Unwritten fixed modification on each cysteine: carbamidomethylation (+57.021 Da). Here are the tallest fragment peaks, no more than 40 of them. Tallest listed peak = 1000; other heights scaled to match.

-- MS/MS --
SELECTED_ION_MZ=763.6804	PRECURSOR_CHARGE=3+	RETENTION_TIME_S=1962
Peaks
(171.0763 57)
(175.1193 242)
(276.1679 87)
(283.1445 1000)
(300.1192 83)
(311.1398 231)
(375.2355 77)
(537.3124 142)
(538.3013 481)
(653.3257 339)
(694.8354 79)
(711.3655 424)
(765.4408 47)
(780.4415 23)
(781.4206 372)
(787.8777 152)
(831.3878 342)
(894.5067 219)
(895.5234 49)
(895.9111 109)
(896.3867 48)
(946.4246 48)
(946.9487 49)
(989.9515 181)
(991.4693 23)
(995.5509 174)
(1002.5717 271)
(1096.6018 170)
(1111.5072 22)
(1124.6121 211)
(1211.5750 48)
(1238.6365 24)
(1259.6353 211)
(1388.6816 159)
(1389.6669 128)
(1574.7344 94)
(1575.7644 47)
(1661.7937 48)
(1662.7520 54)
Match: FYSTESGEEM(+31.99)TTLKDYVTR - 90%
Mods: dioxidation on M10
Bond coverage: 16 of 18
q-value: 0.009
Protein's organism: Leishmania mexicana
Order not fixed by the main ion series: F1-Y2, G7-E8
Annotation:
| m/z | ion |
|---|---|
| 175.1193 | y1 |
| 276.1679 | y2 |
| 375.2355 | y3 |
| 538.3013 | y4 |
| 653.3257 | y5 |
| 781.4206 | y6 |
| 894.5067 | y7 |
| 995.5509 | y8 |
| 1096.6018 | y9 |
| 1259.6353 | y10 |
| 1388.6816 | y11 |
| 694.8354 | y11^2+ |
| 1574.7344 | y13 |
| 787.8777 | y13^2+ |
| 1661.7937 | y14 |
| 831.3878 | y14^2+ |
| 895.9111 | y15^2+ |
| 946.4246 | y16^2+ |
| 989.9515 | y17^2+ |
| 311.1398 | b2 |
| 283.1445 | a2 |

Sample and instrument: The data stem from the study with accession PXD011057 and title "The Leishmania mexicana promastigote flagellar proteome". Sample source (organism): Leishmania mexicana MHOM/GT/2001/U1103. Sample details: run type: fraction series; time: promastigote stage; material: deflagellated cell bodies; extract: detergent-soluble (1% octylglucoside supernatant); fraction: gel slice 3. Protein digestion was performed with trypsin. Data were collected on Q Exactive.